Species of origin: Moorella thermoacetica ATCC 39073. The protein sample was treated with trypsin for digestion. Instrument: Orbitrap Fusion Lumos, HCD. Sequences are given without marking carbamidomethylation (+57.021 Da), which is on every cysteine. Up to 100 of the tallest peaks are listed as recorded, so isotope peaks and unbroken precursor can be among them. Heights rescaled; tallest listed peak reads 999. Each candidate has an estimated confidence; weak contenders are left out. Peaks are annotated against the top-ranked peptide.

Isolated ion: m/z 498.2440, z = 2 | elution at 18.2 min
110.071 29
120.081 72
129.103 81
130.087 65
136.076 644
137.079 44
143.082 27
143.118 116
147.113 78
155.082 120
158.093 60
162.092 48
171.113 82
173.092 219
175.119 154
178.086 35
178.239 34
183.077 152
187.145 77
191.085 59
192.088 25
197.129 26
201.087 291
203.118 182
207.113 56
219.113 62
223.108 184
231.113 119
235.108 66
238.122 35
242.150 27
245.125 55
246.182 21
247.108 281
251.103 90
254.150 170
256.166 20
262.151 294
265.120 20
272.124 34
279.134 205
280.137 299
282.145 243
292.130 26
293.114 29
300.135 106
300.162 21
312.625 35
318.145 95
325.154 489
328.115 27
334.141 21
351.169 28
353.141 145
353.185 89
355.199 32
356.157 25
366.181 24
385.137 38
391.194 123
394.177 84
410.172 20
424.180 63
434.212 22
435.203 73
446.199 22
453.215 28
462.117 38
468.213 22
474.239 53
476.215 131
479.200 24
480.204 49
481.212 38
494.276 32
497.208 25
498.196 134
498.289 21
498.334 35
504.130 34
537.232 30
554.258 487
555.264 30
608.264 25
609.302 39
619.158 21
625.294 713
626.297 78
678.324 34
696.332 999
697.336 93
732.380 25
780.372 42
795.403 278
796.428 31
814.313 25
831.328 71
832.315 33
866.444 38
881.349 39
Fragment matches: 175.119 y1; 262.151 y2; 391.194 y3; 554.258 y4; 625.294 y5; 696.332 y6; 795.403 y7; 866.444 y8; 201.087 b2; 158.093 y1-NH3; 245.125 y2-NH3; 537.232 y4-NH3; 608.264 y5-NH3; 678.324 y6-H2O; 183.077 b2-H2O; 282.145 b3-H2O; 353.185 b4-H2O; 173.092 a2; 143.082 int. AA; 143.118 int. AV-CO; 171.113 int. AV; 207.113 int. AY-CO; 235.108 int. AY; 242.150 int. AVA; 265.120 int. YE-CO; 293.114 int. YE; 136.076 Imm-Y; 137.079 Imm-Y M+1; 555.264 y4 M+1; 626.297 y5 M+1; 697.336 y6 M+1
Proposed sequence: EAVAAYESR
Probability: 99%
Could also be: none in contention
Calculated mass: 994.4720 Da
Share of listed intensity explained: 54%
Cleavages seen: 8 of 8
Measured neutral mass: 994.473 Da
Stretches of unproven order: none